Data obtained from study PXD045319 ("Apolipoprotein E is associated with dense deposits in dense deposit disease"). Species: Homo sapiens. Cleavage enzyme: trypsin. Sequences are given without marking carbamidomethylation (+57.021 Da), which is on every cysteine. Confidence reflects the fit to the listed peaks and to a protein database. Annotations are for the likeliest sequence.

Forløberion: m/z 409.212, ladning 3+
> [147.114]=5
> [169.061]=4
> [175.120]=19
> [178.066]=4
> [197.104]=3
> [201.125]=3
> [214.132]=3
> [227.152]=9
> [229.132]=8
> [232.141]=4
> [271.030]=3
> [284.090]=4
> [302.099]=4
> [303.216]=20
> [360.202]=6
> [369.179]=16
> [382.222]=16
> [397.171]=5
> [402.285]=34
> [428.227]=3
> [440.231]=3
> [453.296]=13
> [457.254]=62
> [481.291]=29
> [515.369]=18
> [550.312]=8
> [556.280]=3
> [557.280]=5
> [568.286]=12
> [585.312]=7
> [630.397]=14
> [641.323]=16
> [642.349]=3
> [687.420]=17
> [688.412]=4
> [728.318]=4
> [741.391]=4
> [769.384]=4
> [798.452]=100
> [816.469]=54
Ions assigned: [(457.254, "y4"), (481.291, "b5"), (175.120, "y1"), (641.323, "b6"), (382.222, "b4"), (453.296, "a5"), (568.286, "y5-NH3"), (229.132, "y4^2"), (585.312, "y5"), (360.202, "y3"), (769.384, "b7"), (232.141, "y2"), (728.318, "y6-NH3"), (741.391, "a7"), (214.132, "b2"), (440.231, "y4-NH3"), (197.104, "b2-NH3")]
Sequence: GRPAVCQPQGR
Match probability: 0.99
Alternatives: none
Modified residues: only the fixed ones; Elemental formula: C49H84N20O15S; Calculated monoisotopic mass: 1224.6146 Da; Bond coverage: 8 of 10; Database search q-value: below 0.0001; From protein: Keratinocyte proline-rich protein (KPRP, Q5T749); Position in protein: 167-177; Protein's organism: Homo sapiens